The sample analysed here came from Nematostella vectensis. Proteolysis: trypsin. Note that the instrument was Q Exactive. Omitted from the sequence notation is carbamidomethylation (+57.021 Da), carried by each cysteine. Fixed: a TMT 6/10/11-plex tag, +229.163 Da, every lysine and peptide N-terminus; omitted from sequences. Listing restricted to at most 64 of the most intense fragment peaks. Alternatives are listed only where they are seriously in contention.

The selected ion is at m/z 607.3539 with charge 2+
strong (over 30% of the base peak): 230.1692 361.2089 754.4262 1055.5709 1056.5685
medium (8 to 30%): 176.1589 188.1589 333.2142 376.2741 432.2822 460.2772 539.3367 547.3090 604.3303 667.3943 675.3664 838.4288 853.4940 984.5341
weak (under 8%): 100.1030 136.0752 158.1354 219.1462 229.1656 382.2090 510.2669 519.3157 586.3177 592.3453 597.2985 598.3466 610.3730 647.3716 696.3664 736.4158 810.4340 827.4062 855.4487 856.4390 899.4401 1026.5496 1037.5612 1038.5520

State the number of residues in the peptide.
A total of 7 residues.

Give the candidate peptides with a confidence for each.
MVSGAYK
Est. probability: 99%

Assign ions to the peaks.
230.1692 is cleaved tag; 361.2089 is b1; 754.4262 is y5; 853.4940 is y6; 376.2741 is y1; 460.2772 is b2; 333.2142 is a1; 675.3664 is b5; 667.3943 is y4; 539.3367 is y2; 547.3090 is b3; 838.4288 is b6; 432.2822 is a2; 604.3303 is b4; 610.3730 is y3; 647.3716 is a5; 598.3466 is parent-H2O^2+; 810.4340 is a6; 519.3157 is a3; 136.0752 is Imm-Y; 736.4158 is y5-H2O; 586.3177 is b4-H2O

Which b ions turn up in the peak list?
b1, b2, b3, b4, b5 and b6.

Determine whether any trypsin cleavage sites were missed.
None were missed.